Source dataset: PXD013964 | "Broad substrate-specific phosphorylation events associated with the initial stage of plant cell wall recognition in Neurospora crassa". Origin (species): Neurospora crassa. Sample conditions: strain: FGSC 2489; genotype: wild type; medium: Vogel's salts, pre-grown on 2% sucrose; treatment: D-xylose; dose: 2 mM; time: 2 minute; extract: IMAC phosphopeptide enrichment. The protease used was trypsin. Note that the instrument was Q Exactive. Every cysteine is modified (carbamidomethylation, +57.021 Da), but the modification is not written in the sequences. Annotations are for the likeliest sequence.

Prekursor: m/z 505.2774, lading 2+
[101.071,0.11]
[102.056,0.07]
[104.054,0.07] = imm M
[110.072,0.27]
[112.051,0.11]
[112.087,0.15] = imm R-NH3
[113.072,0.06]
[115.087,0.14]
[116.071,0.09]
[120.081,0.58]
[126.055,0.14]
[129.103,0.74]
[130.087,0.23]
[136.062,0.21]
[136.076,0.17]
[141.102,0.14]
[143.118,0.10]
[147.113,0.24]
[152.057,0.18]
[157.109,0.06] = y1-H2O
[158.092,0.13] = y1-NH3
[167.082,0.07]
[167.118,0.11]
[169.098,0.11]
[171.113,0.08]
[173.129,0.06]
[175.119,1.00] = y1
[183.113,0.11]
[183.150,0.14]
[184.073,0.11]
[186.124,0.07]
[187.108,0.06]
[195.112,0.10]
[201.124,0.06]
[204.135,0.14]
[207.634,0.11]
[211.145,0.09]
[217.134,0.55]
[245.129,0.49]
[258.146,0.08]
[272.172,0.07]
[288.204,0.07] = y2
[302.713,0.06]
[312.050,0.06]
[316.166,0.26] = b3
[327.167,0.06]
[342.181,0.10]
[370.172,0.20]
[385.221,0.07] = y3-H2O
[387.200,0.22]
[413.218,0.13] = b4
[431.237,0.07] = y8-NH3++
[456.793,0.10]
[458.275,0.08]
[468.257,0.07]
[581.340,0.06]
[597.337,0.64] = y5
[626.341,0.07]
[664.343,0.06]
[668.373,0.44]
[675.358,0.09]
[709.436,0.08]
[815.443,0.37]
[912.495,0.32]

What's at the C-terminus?
Arginine, symbol R.

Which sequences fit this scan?
MAIPPPDLR (confidence 0.95)

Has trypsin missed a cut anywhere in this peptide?
None.

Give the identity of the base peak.
m/z: 175.119 | Ion: y1 | Description: the last residue (R), charge 1+